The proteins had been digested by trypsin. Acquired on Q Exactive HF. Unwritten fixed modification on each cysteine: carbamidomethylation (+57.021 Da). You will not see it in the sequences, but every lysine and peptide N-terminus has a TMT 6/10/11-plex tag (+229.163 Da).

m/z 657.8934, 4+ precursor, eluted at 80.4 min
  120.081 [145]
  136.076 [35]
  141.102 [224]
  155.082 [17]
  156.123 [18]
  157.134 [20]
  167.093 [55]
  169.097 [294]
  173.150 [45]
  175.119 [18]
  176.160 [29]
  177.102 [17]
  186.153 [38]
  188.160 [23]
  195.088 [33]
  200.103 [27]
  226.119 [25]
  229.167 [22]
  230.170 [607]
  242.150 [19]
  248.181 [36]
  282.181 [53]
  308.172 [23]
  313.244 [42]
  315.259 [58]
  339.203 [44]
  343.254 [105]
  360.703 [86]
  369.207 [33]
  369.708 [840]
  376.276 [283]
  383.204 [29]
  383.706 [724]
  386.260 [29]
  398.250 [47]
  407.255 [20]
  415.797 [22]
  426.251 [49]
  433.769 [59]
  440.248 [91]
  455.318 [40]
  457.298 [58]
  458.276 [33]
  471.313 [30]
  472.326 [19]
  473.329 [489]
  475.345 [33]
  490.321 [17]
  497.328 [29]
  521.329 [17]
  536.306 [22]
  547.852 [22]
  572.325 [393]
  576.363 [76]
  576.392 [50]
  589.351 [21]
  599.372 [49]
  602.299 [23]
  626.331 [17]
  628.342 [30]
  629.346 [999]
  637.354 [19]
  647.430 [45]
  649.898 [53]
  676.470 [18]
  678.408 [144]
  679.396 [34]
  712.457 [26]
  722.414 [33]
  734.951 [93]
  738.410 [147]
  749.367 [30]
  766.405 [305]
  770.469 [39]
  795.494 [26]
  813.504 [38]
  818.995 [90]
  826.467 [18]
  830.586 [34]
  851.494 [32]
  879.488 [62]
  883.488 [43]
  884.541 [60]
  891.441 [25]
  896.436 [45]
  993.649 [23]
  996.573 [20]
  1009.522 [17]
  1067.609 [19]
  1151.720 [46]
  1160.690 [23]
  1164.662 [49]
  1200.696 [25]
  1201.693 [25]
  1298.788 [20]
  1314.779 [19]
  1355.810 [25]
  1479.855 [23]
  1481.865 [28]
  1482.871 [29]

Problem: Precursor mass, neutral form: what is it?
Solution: Evaluating 4 × (m/z − 1.00728) gives 2627.544 Da.

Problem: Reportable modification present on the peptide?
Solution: No reportable modification.

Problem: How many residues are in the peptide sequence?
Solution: 18 residues.

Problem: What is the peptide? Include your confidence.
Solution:
1. LNDGHLIPALGFGTYKPK [0.99]

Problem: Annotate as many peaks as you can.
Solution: {"376.276": "y1", "473.329": "y2", "830.586": "y3", "415.797": "y3(2+)", "993.649": "y4", "497.328": "y4(2+)", "547.852": "y5(2+)", "1151.720": "y6", "576.363": "y6(2+)", "1298.788": "y7", "649.898": "y7(2+)", "1355.810": "y8", "678.408": "y8(2+)", "734.951": "y9(2+)", "770.469": "y10(2+)", "818.995": "y11(2+)", "343.254": "b1", "457.298": "b2", "572.325": "b3", "629.346": "b4", "766.405": "b5", "383.706": "b5(2+)", "879.488": "b6", "440.248": "b6(2+)", "455.318": "y2-18", "536.306": "b8-18(2+)", "315.259": "a1", "738.410": "a5", "851.494": "a6", "1314.779": "precursor(2+)", "141.102": "int(PA-28)", "167.093": "int(GH-28)", "169.097": "int(PA)", "195.088": "int(GH)", "242.150": "int(ALG)", "282.181": "int(IPA)", "308.172": "int(GHL)", "339.203": "int(PALG)", "521.329": "int(YK)", "679.396": "int(GTYK)", "120.081": "Imm-F", "136.076": "Imm-Y", "230.170": "intact tag"}
Looks chimeric with: ENEFFIVTQTCK, 3+, precursor 658.68. Ions: b3 602.299, y3 637.354, b4 749.367, b5 896.436, b6 1009.522